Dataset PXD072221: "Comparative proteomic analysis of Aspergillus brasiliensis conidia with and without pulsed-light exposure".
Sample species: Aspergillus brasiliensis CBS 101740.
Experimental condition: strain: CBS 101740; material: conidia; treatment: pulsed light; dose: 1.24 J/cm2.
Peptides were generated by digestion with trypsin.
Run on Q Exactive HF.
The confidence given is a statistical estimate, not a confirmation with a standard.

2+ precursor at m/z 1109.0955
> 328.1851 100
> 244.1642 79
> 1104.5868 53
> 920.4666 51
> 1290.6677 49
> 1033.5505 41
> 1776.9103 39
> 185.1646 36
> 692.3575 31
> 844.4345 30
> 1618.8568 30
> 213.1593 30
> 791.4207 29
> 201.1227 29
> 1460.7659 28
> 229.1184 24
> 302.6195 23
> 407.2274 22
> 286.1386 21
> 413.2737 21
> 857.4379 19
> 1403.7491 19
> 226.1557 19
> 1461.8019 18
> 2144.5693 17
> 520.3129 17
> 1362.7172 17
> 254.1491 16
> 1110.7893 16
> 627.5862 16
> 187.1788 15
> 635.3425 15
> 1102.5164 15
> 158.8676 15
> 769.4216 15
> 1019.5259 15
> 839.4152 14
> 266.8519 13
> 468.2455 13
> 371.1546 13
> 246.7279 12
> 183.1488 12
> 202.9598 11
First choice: VLDIGTGTGLWAIEVGDLYPK
Estimated confidence: near certain, 99%
Close rivals: none close
Chemical formula: C103H161N23O31
Error: +1.6 ppm
Intensity explained: 65%
Protein: S-adenosyl-L-methionine-dependent methyltransferase (ASPBRDRAFT_37182, A0A1L9V227)
Protein positions: 111-131
Stretches of unproven order: V1-L2, G5-T8, P20-K21
Annotation:
> 328.1851 100 <b3>
> 244.1642 79 <y2>
> 1104.5868 53 <y10>
> 920.4666 51 <y8>
> 1290.6677 49 <y11>
> 1033.5505 41 <y9>
> 1776.9103 39 <y17>
> 185.1646 36 <a2>
> 692.3575 31 <y6>
> 844.4345 30 <unassigned>
> 1618.8568 30 <unassigned>
> 213.1593 30 <b2>
> 791.4207 29 <y7>
> 201.1227 29 <int. LD-CO>
> 1460.7659 28 <y13>
> 229.1184 24 <int. LD>
> 302.6195 23 <unassigned>
> 407.2274 22 <y3>
> 286.1386 21 <int. DIG>
> 413.2737 21 <unassigned>
> 857.4379 19 <unassigned>
> 1403.7491 19 <y12>
> 226.1557 19 <y2-H2O>
> 1461.8019 18 <unassigned>
> 2144.5693 17 <unassigned>
> 520.3129 17 <y4>
> 1362.7172 17 <unassigned>
> 254.1491 16 <unassigned>
> 1110.7893 16 <unassigned>
> 627.5862 16 <unassigned>
> 187.1788 15 <unassigned>
> 635.3425 15 <y5>
> 1102.5164 15 <unassigned>
> 158.8676 15 <unassigned>
> 769.4216 15 <unassigned>
> 1019.5259 15 <unassigned>
> 839.4152 14 <unassigned>
> 266.8519 13 <unassigned>
> 468.2455 13 <unassigned>
> 371.1546 13 <unassigned>
> 246.7279 12 <unassigned>
> 183.1488 12 <unassigned>
> 202.9598 11 <unassigned>